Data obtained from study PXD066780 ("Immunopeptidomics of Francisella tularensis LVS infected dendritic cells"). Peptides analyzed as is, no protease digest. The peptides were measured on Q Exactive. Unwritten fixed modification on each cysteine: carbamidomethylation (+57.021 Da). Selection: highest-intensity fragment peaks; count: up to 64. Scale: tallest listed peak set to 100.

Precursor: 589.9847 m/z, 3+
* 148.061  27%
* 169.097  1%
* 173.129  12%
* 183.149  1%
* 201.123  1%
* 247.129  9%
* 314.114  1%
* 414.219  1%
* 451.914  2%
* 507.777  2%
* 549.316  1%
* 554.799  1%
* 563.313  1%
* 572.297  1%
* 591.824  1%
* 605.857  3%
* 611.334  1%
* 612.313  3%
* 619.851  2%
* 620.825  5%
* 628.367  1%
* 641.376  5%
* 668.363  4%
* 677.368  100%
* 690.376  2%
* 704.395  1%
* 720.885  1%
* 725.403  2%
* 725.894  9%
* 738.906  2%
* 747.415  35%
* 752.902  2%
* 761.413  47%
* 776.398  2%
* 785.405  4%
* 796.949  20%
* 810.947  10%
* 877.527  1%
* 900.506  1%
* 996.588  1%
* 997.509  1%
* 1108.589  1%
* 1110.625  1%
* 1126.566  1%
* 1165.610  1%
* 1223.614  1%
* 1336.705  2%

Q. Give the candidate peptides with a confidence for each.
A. LPETFRRPQIDPAVE
Estimated confidence: 0.99

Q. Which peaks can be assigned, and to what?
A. b11++ 677.368 | b13++ 761.413 | y1+ 148.061 | b14++ 810.947 | b12++ 725.894 | y2+ 247.129 | b11-H2O++ 668.363 | b10++ 619.851 | b11-NH3+ 1336.705 | b13-NH3++ 752.902 | b7+ 900.506 | b9++ 563.313 | a2+ 183.149 | b9-NH3+ 1108.589 | PA internal 169.097 | b9-NH3++ 554.799

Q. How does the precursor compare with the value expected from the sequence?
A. The calculated m/z comes out at 589.9845, for an error of +0.4 ppm.

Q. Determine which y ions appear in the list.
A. y1 and y2.

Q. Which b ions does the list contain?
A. b7, b9, b10, b11, b12, b13 and b14.

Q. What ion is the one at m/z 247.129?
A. The ion at m/z 247.129 is y2+, corresponding to the last 2 residues (VE), charge 1+.